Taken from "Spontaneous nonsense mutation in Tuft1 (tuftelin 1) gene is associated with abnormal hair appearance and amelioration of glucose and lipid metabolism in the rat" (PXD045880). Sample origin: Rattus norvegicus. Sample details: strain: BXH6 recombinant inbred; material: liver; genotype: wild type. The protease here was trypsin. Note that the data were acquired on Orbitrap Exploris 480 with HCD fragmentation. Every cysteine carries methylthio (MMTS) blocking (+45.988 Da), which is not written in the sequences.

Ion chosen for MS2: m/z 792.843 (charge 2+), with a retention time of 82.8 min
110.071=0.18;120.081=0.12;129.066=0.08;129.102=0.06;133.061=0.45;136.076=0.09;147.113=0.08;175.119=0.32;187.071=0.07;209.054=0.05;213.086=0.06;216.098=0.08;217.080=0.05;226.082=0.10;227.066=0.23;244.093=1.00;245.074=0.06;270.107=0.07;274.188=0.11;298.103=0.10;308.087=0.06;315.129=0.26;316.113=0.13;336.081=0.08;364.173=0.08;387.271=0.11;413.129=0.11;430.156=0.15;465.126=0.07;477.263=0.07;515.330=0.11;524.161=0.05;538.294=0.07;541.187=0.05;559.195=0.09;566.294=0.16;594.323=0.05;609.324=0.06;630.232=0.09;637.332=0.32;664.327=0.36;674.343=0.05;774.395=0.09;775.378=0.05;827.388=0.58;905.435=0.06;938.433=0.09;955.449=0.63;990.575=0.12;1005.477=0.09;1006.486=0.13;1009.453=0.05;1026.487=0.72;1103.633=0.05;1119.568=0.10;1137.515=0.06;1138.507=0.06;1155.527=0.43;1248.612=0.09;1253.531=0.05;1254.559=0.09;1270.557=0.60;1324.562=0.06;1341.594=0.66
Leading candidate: DQADEAQYCQLVR - confident
Mods: only the fixed ones
Molecular formula: C64H101N19O24S2
Calculated monoisotopic mass: 1583.6708 Da
Explained intensity: 69%
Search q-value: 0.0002
From protein: Branched-chain alpha-ketoacid dehydrogenase kinase (Bckdk, Q00972)
Residues: 144-156
Neutral mass: 1583.671 Da
Stretches of unproven order: D1-Q2
Peak labels: y1 = 175.119, y2 = 274.188, y3 = 387.271, y4 = 515.330, y5 = 664.327, y6 = 827.388, y7 = 955.449, y8 = 1026.487, y9 = 1155.527, y10 = 1270.557, y11 = 1341.594, b2 = 244.093, b3 = 315.129, b4 = 430.156, b5 = 559.195, b6 = 630.232, y8-NH3 = 1009.453, y9-H2O = 1137.515, y9-NH3 = 1138.507, y10-NH3 = 1253.531, y11-NH3 = 1324.562, b2-H2O = 226.082, b2-NH3 = 227.066, b3-NH3 = 298.103, b4-NH3 = 413.129, b5-H2O = 541.187, a2 = 216.098, int AD = 187.071, int ADE = 316.113, immonium Y = 136.076